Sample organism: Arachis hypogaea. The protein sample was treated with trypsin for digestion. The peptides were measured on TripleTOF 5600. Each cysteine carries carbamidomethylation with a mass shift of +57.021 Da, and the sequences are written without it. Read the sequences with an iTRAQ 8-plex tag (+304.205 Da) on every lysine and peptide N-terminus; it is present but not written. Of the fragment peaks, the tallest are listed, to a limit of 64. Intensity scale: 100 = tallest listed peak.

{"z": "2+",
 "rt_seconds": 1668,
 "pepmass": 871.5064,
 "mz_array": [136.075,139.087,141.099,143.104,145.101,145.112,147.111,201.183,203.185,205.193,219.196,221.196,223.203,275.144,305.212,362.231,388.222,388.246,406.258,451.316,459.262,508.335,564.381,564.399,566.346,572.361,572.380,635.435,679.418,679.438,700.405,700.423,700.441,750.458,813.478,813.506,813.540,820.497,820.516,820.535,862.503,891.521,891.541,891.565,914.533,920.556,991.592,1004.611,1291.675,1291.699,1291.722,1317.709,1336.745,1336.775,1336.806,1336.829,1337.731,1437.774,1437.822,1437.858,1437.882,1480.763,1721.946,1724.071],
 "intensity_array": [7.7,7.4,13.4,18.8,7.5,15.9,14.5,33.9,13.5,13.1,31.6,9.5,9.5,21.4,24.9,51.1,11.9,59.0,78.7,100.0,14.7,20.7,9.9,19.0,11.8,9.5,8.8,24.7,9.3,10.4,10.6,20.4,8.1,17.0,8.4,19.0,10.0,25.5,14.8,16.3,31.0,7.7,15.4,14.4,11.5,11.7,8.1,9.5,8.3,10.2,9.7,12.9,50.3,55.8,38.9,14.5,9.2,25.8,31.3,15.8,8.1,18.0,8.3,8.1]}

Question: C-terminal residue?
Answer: K, lysine.

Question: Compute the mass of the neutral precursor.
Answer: 1740.998 Da; that is (m/z − 1.00728) times 2.

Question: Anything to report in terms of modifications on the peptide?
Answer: No, none.

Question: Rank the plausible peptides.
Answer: {"TPFTAGLALDK": "very strong, 99%"}

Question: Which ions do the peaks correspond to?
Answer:
  451.316 y1
  566.346 y2
  679.438 y3
  750.458 y4
  920.556 y6
  991.592 y7
  1336.775 y10
  406.258 b1
  1291.722 b10
  862.503 precursor-H2O++
  305.212 tag ion

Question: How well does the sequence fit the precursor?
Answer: We calculate m/z 871.5190, so the error is -14.5 ppm.